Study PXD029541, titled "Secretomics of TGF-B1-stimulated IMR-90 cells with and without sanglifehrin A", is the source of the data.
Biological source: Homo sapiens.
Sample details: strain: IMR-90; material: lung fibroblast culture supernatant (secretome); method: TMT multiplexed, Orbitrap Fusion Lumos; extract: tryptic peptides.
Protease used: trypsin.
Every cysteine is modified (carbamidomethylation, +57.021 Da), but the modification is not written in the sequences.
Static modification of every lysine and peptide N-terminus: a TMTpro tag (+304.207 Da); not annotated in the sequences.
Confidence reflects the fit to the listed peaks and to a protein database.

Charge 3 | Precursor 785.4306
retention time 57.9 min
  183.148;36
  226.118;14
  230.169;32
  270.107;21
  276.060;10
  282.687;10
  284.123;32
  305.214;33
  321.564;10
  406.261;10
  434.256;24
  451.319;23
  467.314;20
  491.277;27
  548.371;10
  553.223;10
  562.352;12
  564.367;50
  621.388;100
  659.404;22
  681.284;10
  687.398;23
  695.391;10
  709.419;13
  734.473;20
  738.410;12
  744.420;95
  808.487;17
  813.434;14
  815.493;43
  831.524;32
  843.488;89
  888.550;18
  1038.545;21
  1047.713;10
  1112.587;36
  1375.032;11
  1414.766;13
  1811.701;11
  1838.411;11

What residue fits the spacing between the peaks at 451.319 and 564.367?
A gap of 113.048 fits proline (P) with oxidation, residue mass 113.048.

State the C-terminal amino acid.
Lysine, i.e. K.

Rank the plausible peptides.
EGPVGVPGDPGEAGPIGP[Oxidation]K - 90%

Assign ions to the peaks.
451.32 y1 +K; 564.37 y2 +P[Oxidation]; 282.69 y2^2; 621.39 y3 +G; 734.47 y4 +I; 831.52 y5 +P; 888.55 y6 +G; 434.26 b1 +E; 491.28 b2 +G; 687.40 b4 +PV; 744.42 b5 +G; 843.49 b6 +V; 1112.59 b9 +PGD; 406.26 a1; 659.40 a4; 815.49 a6; 226.12 int. AGP; 270.11 int. PGD; 284.12 int. PGE; 553.22 int. PGDPGE; 305.21 whole tag

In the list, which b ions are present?
b1, b2, b4, b5, b6 and b9.

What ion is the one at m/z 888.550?
Ion y6 is the peak at m/z 888.550: the last 6 residues (GPIGPK), charge 1+.